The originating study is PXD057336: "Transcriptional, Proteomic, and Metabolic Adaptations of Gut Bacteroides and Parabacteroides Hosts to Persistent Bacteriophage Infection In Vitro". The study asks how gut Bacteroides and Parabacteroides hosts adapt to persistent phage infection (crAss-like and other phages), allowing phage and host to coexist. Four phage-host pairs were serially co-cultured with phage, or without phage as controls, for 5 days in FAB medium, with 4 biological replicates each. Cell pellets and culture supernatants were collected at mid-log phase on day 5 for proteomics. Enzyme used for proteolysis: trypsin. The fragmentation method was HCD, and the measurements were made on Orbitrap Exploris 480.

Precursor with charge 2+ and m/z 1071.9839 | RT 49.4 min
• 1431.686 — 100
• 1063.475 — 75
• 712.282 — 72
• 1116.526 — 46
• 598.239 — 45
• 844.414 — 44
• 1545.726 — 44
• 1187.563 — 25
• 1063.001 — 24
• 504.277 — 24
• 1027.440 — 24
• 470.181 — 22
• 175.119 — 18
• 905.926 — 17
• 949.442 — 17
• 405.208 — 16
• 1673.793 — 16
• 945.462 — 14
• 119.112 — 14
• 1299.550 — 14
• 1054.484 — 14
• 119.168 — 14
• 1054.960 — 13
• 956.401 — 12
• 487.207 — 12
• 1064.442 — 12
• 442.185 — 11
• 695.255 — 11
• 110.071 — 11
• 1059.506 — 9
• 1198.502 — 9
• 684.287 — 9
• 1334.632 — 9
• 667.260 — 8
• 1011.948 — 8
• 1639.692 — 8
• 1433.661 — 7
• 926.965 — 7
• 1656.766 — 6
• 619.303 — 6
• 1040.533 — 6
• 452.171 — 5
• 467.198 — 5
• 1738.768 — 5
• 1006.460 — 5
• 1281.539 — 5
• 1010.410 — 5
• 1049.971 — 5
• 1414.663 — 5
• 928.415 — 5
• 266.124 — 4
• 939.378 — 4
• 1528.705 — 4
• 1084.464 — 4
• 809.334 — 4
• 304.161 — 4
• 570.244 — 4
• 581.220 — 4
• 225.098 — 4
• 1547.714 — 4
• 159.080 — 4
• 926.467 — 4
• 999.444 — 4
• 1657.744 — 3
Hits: {"MNSHQNPFAGNTPQDVTER": 0.99}
Molecular formula: C88H135N29O32S
Intensity explained: 83%
Bond coverage: 17 of 18
Order not fixed by the main ion series: P13-Q14
Peak assignments:
imm H	110.071
y1	175.119
internal SH	225.098
internal HQ	266.124
y2	304.161
y3	405.208
a4	442.185
b4-H2O	452.171
internal NSHQ	467.198
b4	470.181
y4	504.277
a5	570.244
b5	598.239
y5	619.303
a6	684.287
b6-NH3	695.255
b6	712.282
b7	809.334
y7	844.414
y16++	905.926
b8-NH3	939.378
y8	945.462
y17++	949.442
b8	956.401
a9	999.444
y18++	1006.460
b9-NH3	1010.410
b9	1027.440
y9	1059.506
parent-NH3++	1063.475
b10	1084.464
y10	1116.526
y11	1187.563
b11	1198.502
b12-H2O	1281.539
b12	1299.550
y12	1334.632
y13-NH3	1414.663
y13	1431.686
y14-NH3	1528.705
y14	1545.726
b15	1639.692
y15-NH3	1656.766
y15	1673.793
b16	1738.768